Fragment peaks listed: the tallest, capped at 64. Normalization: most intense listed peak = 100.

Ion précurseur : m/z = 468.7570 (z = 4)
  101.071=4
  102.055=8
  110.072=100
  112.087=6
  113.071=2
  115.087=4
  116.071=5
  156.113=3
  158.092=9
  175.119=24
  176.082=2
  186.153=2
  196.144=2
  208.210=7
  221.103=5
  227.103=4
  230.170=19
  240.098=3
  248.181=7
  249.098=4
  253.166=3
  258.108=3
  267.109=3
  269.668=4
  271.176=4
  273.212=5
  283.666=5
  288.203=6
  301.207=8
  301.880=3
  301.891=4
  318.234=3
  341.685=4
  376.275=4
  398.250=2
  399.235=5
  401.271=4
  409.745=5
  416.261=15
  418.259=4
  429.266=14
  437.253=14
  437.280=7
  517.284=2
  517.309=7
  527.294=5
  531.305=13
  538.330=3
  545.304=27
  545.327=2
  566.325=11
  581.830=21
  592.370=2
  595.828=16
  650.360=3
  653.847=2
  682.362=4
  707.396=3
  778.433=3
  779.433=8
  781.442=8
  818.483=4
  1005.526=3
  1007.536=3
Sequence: (tmt)-AQHIRPEEHEQLR
Estimated confidence: 0.99
Mods: a TMT 6/10/11-plex tag on the N-terminus | Calculated mass: 1870.9965 Da | Mass error: +1.3 ppm | Explained intensity: 71% | Organism: Mus musculus | Precursor neutral mass: 1870.999 Da
Labelled peaks: immonium Q = 101.071, immonium E = 102.055, immonium H = 110.072, immonium R-NH3 = 112.087, y1-NH3+ = 158.092, y1+ = 175.119, internal PE = 227.103, whole tag = 230.170, internal EQ-H2O = 240.098, internal EH-H2O = 249.098, internal EQ = 258.108, internal EH = 267.109, y2-NH3+ = 271.176, a1+ = 273.212, b3++ = 283.666, y2+ = 288.203, b1+ = 301.207, y5++ = 341.685, y3-H2O+ = 398.250, y3-NH3+ = 399.235, a2+ = 401.271, b5-NH3++ = 409.745, y3+ = 416.261, b5++ = 418.259, b2+ = 429.266, y4-H2O+ = 527.294, b7++ = 531.305, a3+ = 538.330, y4+ = 545.304, b3+ = 566.325, b8++ = 595.828, y10++ = 653.847, y5+ = 682.362, b5-NH3+ = 818.483

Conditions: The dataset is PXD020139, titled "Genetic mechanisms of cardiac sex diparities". The specimen is from Mus musculus. Experimental condition: material: heart; mixed conditions: sexes and strains or genotypes in one TMT set; fraction: 3. Proteolysis: trypsin. The peptide ions were fragmented by HCD; the mass spectrometer was Q Exactive HF.